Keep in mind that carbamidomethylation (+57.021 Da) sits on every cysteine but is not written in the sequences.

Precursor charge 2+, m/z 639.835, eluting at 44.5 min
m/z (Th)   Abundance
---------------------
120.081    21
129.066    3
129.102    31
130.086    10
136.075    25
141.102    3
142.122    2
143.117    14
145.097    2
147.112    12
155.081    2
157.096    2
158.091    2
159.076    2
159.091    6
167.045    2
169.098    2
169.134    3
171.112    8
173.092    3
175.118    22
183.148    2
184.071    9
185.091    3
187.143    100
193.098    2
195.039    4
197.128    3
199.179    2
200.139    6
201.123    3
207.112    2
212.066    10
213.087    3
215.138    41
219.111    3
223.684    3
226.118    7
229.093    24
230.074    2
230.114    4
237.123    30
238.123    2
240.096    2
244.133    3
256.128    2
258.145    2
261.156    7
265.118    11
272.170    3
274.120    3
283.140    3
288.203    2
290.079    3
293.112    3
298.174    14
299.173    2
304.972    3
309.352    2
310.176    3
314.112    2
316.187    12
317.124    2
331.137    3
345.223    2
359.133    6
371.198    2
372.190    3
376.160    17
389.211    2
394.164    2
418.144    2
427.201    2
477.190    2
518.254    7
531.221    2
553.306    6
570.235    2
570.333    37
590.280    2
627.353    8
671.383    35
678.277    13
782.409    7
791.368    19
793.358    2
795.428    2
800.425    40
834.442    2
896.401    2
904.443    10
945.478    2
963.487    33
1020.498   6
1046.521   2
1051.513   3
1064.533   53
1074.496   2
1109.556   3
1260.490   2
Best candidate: TLTYETPQGLR
Conf.: 0.99
Not ruled out: none close
PTMs: none
Molecular formula: C56H91N15O19
Monoisotopic mass: 1277.6616 Da
Share of listed intensity explained: 60%
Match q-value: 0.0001
Organism: Mus musculus
Ion assignments: y1 175.118; y2 288.203; y3 345.223; y5 570.333; y6 671.383; y7 800.425; y8 963.487; y9 1064.533; b2 215.138; b3 316.187; y1-NH3 158.091; y5-NH3 553.306; y7-H2O 782.409; y8-H2O 945.478; y9-H2O 1046.521; b2-H2O 197.128; b3-H2O 298.174; b5-H2O 590.280; a2 187.143; internal-GL-CO 143.117; internal-GL 171.112; internal-PQ 226.118; internal-TY-CO 237.123; internal-TY 265.118; internal-PQG 283.140; internal-YE 293.112; internal-QGL 299.173; immonium Y 136.075
Likely interfering peptide: NNFLLCEQNK, charge 2, m/z 640.31; its peaks: y1 147.112; b2 229.093; y2 261.156; b3 376.160; y3 389.211; y4 518.254; y6 791.368

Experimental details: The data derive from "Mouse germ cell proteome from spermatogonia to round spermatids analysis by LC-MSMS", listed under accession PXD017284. The specimen is from Mus musculus. Experimental condition: material: male germ cells; fraction: fraction 2. Enzyme used for proteolysis: trypsin. Recorded with HCD fragmentation (instrument: Q Exactive HF).